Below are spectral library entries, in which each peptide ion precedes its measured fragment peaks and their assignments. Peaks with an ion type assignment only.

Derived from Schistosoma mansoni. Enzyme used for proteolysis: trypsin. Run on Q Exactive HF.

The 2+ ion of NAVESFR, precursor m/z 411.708
72.081	570	imm(V)
84.045	57	imm(E-H2O)
87.056	191	a1
102.055	108	imm(E)
112.087	22	imm(R-NH3)
120.081	89	imm(F)
143.117	353	internal AV-CO
158.092	591	a2
169.061	20	b2-NH3
171.112	56	internal AV
175.119	216	y1
186.087	244	b2
268.128	32	b3-NH3
285.154	108	b3
305.161	67	y2-NH3
322.187	51	y2
392.192	44	y3-NH3
409.217	410	y3
520.250	251	y4-H2O
538.261	999	y4
637.328	660	y5
708.369	36	y6
Confidence: high

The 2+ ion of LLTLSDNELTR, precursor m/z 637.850
175.118	145	y1
187.144	232	internal LT-CO
197.128	32	internal LT-H2O
199.180	361	a2
201.122	30	internal LS
215.139	133	internal LT
227.175	158	b2
243.133	29	internal EL
310.212	65	b3-H2O
328.222	89	b3
446.149	28	internal SDNE
632.335	282	y5
747.365	145	y6
834.393	999	y7
947.476	422	y8
1048.527	927	y9
Confidence: high

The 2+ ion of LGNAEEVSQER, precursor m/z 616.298
86.096	458	imm(L/I)
87.056	157	imm(N)
102.055	17	imm(E)
143.117	41	a2
158.092	83	y1-NH3
171.112	90	b2
172.071	66	internal GN
175.119	121	y1
186.087	67	internal NA
198.087	17	internal SQ-H2O
201.087	27	internal AE
216.097	14	internal SQ
243.109	60	internal GNA
259.091	16	internal EE
285.155	215	b3
304.161	44	y2
315.129	38	internal NAE
328.197	50	a4
356.192	81	b4
372.150	16	internal GNAE
432.219	80	y3
467.225	17	b5-H2O
468.209	41	b5-NH3
502.225	33	y4-NH3
519.251	527	y4
597.256	15	b6-NH3
618.318	555	y5
729.353	107	y6-H2O
747.363	952	y6
858.394	154	y7-H2O
876.404	999	y7
947.441	574	y8
1044.460	46	y9-NH3
1061.487	126	y9
1101.484	148	y10-NH3
1118.505	481	y10
Confidence: high